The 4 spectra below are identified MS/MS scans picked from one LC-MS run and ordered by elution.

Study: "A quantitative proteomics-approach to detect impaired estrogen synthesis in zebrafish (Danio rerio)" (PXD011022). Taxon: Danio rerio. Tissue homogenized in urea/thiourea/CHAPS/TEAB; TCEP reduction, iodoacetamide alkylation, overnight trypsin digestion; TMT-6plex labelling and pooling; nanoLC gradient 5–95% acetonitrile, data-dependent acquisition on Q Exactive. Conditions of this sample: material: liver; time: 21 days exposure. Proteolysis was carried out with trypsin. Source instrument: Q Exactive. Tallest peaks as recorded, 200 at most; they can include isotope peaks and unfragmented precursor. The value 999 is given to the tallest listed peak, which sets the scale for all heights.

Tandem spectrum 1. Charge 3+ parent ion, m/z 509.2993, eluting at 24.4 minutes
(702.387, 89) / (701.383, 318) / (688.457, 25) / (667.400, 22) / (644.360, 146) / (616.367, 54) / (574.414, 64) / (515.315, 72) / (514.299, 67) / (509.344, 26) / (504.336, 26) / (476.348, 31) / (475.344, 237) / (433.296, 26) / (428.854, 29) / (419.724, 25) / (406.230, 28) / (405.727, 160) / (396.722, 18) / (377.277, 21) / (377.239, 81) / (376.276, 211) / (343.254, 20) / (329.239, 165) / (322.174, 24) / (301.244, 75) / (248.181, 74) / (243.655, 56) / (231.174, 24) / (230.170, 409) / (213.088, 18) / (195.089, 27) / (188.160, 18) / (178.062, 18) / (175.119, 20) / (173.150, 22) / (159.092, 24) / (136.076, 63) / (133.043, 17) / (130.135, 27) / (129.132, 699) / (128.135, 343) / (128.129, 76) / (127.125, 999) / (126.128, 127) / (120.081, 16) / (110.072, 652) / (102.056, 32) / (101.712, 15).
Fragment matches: 102.056 immonium E, 110.072 immonium H, 126.128 tag reporter, 127.125 tag reporter, 128.129 tag reporter, 128.135 tag reporter, 129.132 tag reporter, 130.135 tag reporter, 159.092 immonium W, 195.089 int GH, 230.170 whole tag, 231.174 whole tag isotope, 301.244 a1, 329.239 b1, 376.276 y1, 377.277 y1 isotope, 419.724 b5++, 475.344 y2, 476.348 y2 isotope, 515.315 b2, 574.414 y3, 616.367 a3, 644.360 b3, 688.457 y4, 701.383 b4, 702.387 b4 isotope
Match: (tmt)-VWEGHNVVK(tmt)
Reliability: near certain, 99%
Molecular formula: C65[13C]8H114N16[15N]2O17
Intensity explained: 85%
Backbone bonds with an ion: 8 of 8
Protein: Nucleoside diphosphate kinase (nme4, A0AB40E4T4)
Taxon: Danio rerio

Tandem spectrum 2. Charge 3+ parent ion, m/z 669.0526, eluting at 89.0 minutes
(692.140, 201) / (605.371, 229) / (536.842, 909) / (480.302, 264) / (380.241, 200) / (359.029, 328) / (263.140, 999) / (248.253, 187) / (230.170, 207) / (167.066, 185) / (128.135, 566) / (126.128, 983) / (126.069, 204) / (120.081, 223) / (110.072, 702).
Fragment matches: 110.072 immonium H, 120.081 immonium F, 126.128 tag reporter, 128.135 tag reporter, 230.170 whole tag, 263.140 y2, 380.241 b3++, 480.302 b5++, 536.842 b6++, 605.371 b7++
Match: (tmt)-GK(tmt)DTVIHSYLGIPF
Reliability: very likely, 90%
Molecular formula: C89[13C]8H151N19[15N]2O24
Intensity explained: 83%
Backbone bonds with an ion: 5 of 13
Protein: Uncharacterized protein ces2b (ces2b, A0A8M9PZ17)
Taxon: Danio rerio

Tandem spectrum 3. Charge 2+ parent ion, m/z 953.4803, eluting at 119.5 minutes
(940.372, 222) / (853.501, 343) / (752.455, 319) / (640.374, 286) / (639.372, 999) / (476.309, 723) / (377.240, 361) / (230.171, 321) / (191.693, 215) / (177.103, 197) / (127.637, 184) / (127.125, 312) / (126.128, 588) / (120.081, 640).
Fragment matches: 120.081 immonium F, 126.128 tag reporter, 127.125 tag reporter, 230.171 whole tag, 377.240 b1, 476.309 b2, 639.372 b3, 640.374 b3 isotope, 752.455 b4, 853.501 b5
Match: (tmt)-FVYITGC(cam)DTGFGNLL
Reliability: very likely, 90%
Molecular formula: C85[13C]4H133N18[15N]O25S
Intensity explained: 86%
Backbone bonds with an ion: 5 of 14
Protein: Dehydrogenase/reductase SDR family member 9 (dhrs9, Q6PBR3)
Taxon: Danio rerio

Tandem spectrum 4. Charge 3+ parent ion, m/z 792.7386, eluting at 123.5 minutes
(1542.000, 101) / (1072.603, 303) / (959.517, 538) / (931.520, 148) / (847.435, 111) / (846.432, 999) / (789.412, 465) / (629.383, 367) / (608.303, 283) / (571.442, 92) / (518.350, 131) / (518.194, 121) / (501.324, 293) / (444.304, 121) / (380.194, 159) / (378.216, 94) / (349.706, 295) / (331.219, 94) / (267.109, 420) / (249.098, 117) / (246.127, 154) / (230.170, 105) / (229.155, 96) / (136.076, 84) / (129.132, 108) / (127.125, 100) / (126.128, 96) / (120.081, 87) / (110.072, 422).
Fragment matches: 110.072 immonium H, 126.128 tag reporter, 127.125 tag reporter, 129.132 tag reporter, 136.076 immonium Y, 230.170 whole tag, 249.098 int HE-H2O, 267.109 int HE, 331.219 b1, 380.194 int IHE, 444.304 b2, 501.324 b3, 518.194 int C(cam)IED, 629.383 b4, 789.412 b5, 846.432 b6, 847.435 b6 isotope, 931.520 a7, 959.517 b7, 1072.603 b8
Match: (tmt)-TLGQC(cam)GIIC(cam)IEDLIHEIY
Reliability: very likely, 90%
Molecular formula: C102[13C]4H171N24[15N]O32S2
Intensity explained: 80%
Backbone bonds with an ion: 8 of 17
Protein: Large ribosomal subunit protein uL30 (rpl7, Q6Q417)
Taxon: Danio rerio